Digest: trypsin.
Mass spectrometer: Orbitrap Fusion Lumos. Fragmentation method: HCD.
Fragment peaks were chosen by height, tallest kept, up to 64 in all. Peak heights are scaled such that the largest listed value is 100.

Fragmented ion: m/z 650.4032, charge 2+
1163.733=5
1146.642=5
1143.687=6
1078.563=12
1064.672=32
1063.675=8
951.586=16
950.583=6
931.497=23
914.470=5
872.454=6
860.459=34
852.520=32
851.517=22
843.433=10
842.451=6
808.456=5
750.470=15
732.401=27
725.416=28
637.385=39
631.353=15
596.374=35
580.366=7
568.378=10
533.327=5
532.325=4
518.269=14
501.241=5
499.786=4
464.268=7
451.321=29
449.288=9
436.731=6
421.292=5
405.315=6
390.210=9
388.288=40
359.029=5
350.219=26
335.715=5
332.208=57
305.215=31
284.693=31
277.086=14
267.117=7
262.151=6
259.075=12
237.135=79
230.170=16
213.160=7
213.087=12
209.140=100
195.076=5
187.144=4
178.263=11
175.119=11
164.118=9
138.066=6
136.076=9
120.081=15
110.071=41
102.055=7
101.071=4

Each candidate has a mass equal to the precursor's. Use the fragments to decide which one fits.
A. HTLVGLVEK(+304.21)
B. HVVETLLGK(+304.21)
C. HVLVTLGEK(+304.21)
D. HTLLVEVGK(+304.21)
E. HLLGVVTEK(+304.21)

Candidate C. b and y ion matches: 2 for A, 3 for B, 10 for C, 1 for D and 2 for E.

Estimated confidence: confident, 99%
Fragment assignments:
209.14	a2
237.14	b2
110.07	imm. H
637.39	y3
305.22	intact tag
451.32	y1
350.22	b3
851.52	y5
750.47	y4
449.29	b4
1063.68	y7
102.06	imm. E
580.37	y2
213.16	int(VL)
950.58	y6
421.29	a4
532.33	b5-H2O